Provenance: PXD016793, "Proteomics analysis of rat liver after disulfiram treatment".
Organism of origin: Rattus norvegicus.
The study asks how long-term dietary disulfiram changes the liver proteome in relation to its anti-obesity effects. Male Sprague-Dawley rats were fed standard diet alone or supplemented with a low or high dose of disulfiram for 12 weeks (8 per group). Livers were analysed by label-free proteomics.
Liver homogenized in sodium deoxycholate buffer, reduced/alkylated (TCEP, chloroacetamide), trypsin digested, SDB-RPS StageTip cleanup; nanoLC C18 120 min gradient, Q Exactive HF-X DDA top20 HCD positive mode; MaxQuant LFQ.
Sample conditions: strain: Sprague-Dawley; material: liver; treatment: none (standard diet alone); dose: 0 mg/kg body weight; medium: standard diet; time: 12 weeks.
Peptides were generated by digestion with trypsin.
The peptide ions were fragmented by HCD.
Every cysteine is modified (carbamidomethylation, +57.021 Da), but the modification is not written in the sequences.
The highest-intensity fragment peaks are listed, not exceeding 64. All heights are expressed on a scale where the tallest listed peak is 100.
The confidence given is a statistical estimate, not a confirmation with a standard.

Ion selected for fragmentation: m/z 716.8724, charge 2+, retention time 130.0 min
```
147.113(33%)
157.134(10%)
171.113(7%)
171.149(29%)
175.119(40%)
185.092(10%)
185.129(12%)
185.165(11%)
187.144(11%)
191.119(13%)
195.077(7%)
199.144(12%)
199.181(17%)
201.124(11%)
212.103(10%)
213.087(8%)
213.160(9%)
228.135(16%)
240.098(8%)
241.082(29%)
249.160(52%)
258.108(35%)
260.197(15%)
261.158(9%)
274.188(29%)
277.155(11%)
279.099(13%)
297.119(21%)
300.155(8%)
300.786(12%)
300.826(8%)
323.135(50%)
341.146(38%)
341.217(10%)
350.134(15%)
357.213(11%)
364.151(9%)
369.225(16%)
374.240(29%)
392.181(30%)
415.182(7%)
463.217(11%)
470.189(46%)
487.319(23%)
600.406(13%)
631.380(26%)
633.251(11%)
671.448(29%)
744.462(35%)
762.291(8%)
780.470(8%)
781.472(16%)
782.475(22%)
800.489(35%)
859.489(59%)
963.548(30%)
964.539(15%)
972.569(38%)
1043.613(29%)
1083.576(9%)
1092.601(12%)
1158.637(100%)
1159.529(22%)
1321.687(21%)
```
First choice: (pyro)-QTQEYEALLNIK (0.99)
PTMs: cyclisation to pyroglutamate on the N-terminus
Elemental formula: C64H101N15O22
Monoisotopic mass: 1431.7246 Da
Share of listed intensity explained: 35%
Bond coverage: 11 of 11
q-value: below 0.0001
Ions assigned:
y1: 147.11
a2: 185.09
b2-H2O: 195.08
b2: 213.09
y2: 260.20
b3-H2O: 323.14
b3: 341.15
internal LLN: 341.22
y3-NH3: 357.21
internal YEA: 364.15
y3: 374.24
b4: 470.19
y4: 487.32
y5: 600.41
b5: 633.25
y6: 671.45
b6: 762.29
y7-H2O: 782.48
y7: 800.49
y8: 963.55
y9: 1092.60
y11: 1321.69